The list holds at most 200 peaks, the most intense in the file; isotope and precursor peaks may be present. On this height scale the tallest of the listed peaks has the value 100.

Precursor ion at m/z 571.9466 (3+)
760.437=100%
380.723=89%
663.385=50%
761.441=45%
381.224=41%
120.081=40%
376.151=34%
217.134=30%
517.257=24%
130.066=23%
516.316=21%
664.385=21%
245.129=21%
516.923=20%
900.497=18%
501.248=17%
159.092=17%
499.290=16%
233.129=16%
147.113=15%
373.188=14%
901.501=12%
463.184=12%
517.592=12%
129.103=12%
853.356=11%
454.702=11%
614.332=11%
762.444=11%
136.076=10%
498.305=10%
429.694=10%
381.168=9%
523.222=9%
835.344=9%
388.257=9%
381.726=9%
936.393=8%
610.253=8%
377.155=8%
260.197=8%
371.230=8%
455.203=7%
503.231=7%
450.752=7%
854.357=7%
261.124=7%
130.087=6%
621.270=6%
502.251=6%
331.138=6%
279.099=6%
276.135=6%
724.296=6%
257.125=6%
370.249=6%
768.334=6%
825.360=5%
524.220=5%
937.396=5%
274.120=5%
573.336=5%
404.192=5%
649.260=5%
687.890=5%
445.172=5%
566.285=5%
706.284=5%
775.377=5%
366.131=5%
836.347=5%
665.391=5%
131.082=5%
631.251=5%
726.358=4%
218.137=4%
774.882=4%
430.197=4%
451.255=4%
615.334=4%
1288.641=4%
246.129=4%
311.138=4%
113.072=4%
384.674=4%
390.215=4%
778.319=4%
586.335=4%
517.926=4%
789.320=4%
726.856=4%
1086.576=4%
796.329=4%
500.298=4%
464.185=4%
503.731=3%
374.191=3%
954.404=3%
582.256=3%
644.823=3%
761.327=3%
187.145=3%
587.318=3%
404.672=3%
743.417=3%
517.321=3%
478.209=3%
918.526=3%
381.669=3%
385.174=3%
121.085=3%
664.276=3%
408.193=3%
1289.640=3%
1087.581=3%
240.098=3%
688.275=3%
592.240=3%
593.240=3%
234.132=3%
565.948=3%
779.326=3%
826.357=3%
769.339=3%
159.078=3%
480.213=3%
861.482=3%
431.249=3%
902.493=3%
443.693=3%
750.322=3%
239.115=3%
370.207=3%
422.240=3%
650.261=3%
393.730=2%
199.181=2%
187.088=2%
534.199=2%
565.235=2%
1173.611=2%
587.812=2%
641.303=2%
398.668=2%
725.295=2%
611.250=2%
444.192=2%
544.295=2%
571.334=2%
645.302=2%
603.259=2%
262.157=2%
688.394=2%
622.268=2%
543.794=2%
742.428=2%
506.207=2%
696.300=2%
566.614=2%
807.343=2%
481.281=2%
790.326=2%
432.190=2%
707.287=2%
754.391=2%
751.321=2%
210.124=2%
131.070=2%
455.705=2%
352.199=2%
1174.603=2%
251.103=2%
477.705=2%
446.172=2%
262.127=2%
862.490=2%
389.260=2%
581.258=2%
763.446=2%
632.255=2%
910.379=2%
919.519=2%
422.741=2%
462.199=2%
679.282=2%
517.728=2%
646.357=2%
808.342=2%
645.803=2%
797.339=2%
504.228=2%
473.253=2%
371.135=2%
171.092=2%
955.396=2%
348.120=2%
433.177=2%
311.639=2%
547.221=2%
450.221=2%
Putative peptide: FPYDSWGTPFQQLK [99%]
Theoretical neutral mass: 1712.8199 Da
Backbone bonds with an ion: 12 of 13
Protein: Dual specificity mitogen-activated protein kinase kinase 6 (MAP2K6, P52564)
Organism: Homo sapiens
Order not shown by the fragments: F1-P2
Fragment matches: 760.437 y6, 380.723 y6(2+), 663.385 y5, 761.441 y6 M+1, 381.224 y6(2+) M+1, 120.081 immonium F, 376.151 PYD internal, 217.134 a2, 516.316 y4, 664.385 y5 M+1, 245.129 b2, 900.497 y8-18, 501.248 PFQQ internal, 159.092 immonium W, 499.290 y4-17, 233.129 PY-28 internal, 147.113 y1, 373.188 PFQ internal, 901.501 y8-18 M+1, 463.184 PYDS internal, 129.103 y1-18, 853.356 b7, 614.332 PFQQL internal, 762.444 y6 M+2, 136.076 immonium Y, 498.305 y4-18, 523.222 b4, 835.344 b7-18, 388.257 y3, 381.726 y6(2+) M+2, 936.393 b8-18, 610.253 b5, 377.155 PYD internal M+1, 260.197 y2, 371.230 y3-17, 450.752 y8-18(2+), 854.357 b7 M+1, 261.124 PY internal, 130.087 y1-17, 502.251 PFQQ internal M+1, 279.099 YD internal, 276.135 FQ internal, 257.125 QQ internal, 370.249 y3-18, 768.334 a6, 825.360 a7, 524.220 b4 M+1, 937.396 b8-18 M+1, 274.120 SW internal, 404.192 FQQ internal, 649.260 PYDSW internal, 566.285 p-18(3+) M+1, 706.284 PYDSWG internal, 775.377 y13-17(2+), 366.131 YDS internal, 836.347 b7-18 M+1, 665.391 y5 M+2, 131.082 GT-28 internal, 726.358 y12-18(2+), 218.137 a2 M+1, 774.882 y13-18(2+), 451.255 y8-18(2+) M+1, 615.334 PFQQL internal M+1, 1288.641 y11-18, 778.319 b6-18, 726.856 y12-18(2+) M+1, 1086.576 y9-18, 796.329 b6, 500.298 y4-17 M+1, 464.185 PYDS internal M+1, 374.191 PFQ internal M+1, 954.404 b8, 582.256 a5, 644.823 y11-18(2+), 743.417 y6-17, 517.321 y4 M+1, 121.085 immonium F M+1, 408.193 b3, 1289.640 y11-18 M+1, 1087.581 y9-18 M+1, 592.240 b5-18, 234.132 PY-28 internal M+1, 565.948 p-18(3+), 779.326 b6-18 M+1, 826.357 a7 M+1, 769.339 a6 M+1, 159.078 GT internal, 861.482 y7, 431.249 y7(2+), 370.207 QQL internal, 422.240 y7-18(2+), 650.261 PYDSW internal M+1, 1173.611 y10-18, 544.295 y9-18(2+) M+1, 543.794 y9-18(2+), 432.190 SWGT internal, 707.287 PYDSWG internal M+1, 251.103 YD-28 internal, 446.172 DSWG internal, 262.127 PY internal M+1, 862.490 y7 M+1, 389.260 y3 M+1, 763.446 y6 M+3, 422.741 y7-18(2+) M+1, 646.357 y5-17, 797.339 b6 M+1, 348.120 YDS-18 internal

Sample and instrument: This one is from Homo sapiens. The enzyme used for digestion was trypsin. Which fragmentation method? HCD.